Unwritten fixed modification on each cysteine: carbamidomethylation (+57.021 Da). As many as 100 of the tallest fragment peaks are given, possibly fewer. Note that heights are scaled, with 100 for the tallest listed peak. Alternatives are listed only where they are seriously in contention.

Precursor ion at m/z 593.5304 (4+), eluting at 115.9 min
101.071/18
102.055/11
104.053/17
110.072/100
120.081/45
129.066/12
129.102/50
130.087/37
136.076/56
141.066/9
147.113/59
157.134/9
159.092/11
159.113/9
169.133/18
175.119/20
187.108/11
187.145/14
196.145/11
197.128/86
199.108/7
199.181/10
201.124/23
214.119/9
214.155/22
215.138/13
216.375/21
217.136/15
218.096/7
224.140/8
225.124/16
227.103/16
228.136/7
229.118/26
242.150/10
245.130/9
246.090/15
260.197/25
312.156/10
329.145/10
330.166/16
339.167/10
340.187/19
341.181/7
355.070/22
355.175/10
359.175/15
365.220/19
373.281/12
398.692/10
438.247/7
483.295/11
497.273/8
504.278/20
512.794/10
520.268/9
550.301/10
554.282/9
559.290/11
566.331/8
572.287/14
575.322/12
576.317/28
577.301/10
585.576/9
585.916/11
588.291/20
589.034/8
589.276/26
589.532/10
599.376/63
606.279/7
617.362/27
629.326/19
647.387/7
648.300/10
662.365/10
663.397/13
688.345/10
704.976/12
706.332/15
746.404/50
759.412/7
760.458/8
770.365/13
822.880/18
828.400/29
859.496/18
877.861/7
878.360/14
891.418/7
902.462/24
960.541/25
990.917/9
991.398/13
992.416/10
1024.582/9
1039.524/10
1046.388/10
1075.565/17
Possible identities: {"QLNSFHSVMCQHGMDPELIK": "good"}
Elemental formula: C101H159N29O31S3 | Monoisotopic mass: 2370.0919 Da | Intensity explained: 42% | Protein match: Unconventional myosin-Va (MYO5A, Q9Y4I1) | Precursor neutral mass: 2370.092 Da | Stretches of unproven order: Q1-L2, N3-F5, S7-Q11, G13-D15, P16-E17
Peak assignments: 147.113 = y1 +K; 260.197 = y2 +I; 373.281 = y3 +L; 187.145 = y3²⁺; 599.376 = y5 +PE; 902.462 = y8 +GMD; 1039.524 = y9 +H; 520.268 = y9²⁺; 822.880 = y14²⁺; 891.418 = y15²⁺ +H; 242.150 = b2 +QL; 129.102 = y1-H2O; 130.087 = y1-NH3; 770.365 = y13-H2O²⁺; 224.140 = b2-H2O; 225.124 = b2-NH3; 339.167 = b3-NH3; 572.287 = b5-H2O; 355.175 = b6-H2O²⁺; 398.692 = b7-H2O²⁺; 877.861 = b15-H2O²⁺; 878.360 = b15-NH3²⁺; 990.917 = b17-H2O²⁺; 991.398 = b17-NH3²⁺; 101.071 = a1; 214.155 = a2; 589.034 = prec-H2O⁴⁺; 589.276 = prec-NH3⁴⁺; 340.187 = int PEL; 102.055 = immonium E; 104.053 = immonium M; 110.072 = immonium H; 120.081 = immonium F; 589.532 = prec-NH3⁴⁺ isotope

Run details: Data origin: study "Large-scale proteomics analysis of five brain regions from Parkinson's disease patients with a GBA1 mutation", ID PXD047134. The biological source of the sample is Homo sapiens. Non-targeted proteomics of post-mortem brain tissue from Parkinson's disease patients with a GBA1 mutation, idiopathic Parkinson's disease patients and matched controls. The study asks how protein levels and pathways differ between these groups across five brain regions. Conditions of this sample: material: brain tissue; clinical group: idiopathic Parkinson's disease. Digestion of the proteins employed trypsin. Note that the data were acquired on Q Exactive HF with HCD fragmentation.